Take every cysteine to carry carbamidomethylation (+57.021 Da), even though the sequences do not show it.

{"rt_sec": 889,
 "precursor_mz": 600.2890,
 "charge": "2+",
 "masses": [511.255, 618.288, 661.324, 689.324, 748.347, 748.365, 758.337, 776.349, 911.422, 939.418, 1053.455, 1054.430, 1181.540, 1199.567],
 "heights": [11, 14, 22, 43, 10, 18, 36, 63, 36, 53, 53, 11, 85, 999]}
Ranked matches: {"RESSTGASYNK": "near certain"}
Monoisotopic mass: 1198.5578 Da | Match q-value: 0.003 | Neutral mass: 1198.563 Da | Cleavage: one end was not made by the enzyme | Order not fixed by the main ion series: R1-G6
Annotation: 511.255 = y4+, 618.288 = b6+, 661.324 = a7+, 689.324 = b7+, 748.365 = a8+, 758.337 = b8-H2O+, 776.349 = b8+, 911.422 = a9+, 939.418 = b9+, 1053.455 = b10+, 1199.567 = p+

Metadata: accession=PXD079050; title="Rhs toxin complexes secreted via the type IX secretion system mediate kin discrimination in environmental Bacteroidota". Sample from Chryseobacterium nematophagum. Recorded for this sample: material: culture supernatant (secreted proteins); genotype: wild type; time: overnight culture; extract: TCA precipitation. Peptides were produced with trypsin as the protease. Spectrometer: timsTOF HT.